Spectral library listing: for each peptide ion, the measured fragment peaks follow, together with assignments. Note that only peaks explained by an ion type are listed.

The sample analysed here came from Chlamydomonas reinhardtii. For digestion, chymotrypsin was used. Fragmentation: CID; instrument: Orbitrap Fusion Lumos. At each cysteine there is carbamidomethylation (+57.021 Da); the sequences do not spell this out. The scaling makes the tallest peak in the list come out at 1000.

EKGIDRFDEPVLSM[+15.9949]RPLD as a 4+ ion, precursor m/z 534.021
344.181,40 [y3]
367.679,203 [y6^2]
396.528,22 [b10^3]
415.216,27 [b7-17^2]
424.221,285 [y7^2]
429.551,48 [b11^3]
467.245,129 [b12^3]
467.579,139 [b12^3+i]
481.243,16 [b8^2]
496.257,105 [b13^3]
496.590,128 [b13^3+i]
500.283,45 [y4]
525.267,1000 [b5-18]
526.251,120 [b5-17]
529.519,68 [precursor-18^4]
545.762,35 [b9^2]
585.284,18 [b10-18^2]
594.288,100 [b10^2]
597.303,86 [b15^3]
597.637,113 [b15^3+i]
634.814,71 [b11-18^2]
643.822,592 [b11^2]
647.318,118 [y5]
667.347,232 [b17^3]
691.361,17 [b12-18^2]
691.861,18 [b12-18^2+i]
700.365,295 [b12^2]
734.350,313 [y6]
734.878,31 [b13-18^2]
743.881,17 [b13^2]
744.379,18 [b13^2+i]
847.435,102 [y7]
Confidence: very high, 99%